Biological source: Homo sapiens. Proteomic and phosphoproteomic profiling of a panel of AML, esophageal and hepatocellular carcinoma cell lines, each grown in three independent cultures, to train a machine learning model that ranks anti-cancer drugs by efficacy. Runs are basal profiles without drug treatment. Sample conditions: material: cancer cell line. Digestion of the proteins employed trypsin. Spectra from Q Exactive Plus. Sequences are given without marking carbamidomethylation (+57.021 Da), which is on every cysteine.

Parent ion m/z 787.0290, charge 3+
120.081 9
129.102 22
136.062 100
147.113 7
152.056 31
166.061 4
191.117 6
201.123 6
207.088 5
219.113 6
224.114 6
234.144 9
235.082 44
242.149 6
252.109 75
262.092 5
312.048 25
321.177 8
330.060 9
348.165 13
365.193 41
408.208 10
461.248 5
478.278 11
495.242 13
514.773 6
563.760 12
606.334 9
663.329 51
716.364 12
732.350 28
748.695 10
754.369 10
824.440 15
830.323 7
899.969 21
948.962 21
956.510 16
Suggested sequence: NHLLQFALES[Phospho]PAKS[Phospho]PASSSSK
Conf.: 99%
Explained intensity: 65%
Protein match: E3 ubiquitin-protein ligase RAD18 (RAD18, Q9NS91)
Peak identities: 120.081 imm(F), 129.102 y(1)-H2O+, 147.113 y(1)+, 191.117 internal FA-CO, 219.113 internal FA, 224.114 a(2)+, 234.144 y(2)+, 235.082 b(2)-NH3+, 242.149 internal LQ, 252.109 b(2)+, 321.177 y(3)+, 348.165 b(3)-NH3+, 365.193 b(3)+, 408.208 y(4)+, 461.248 b(4)-NH3+, 478.278 b(4)+, 495.242 y(5)+, 514.773 y(11)-H3PO4++, 563.760 y(11)++, 606.334 b(5)+, 663.329 y(7)+, 732.350 y(8)-H3PO4+, 754.369 precursor-H3PO4+++, 824.440 b(7)+, 830.323 y(8)+, 948.962 y(18)-H3PO4++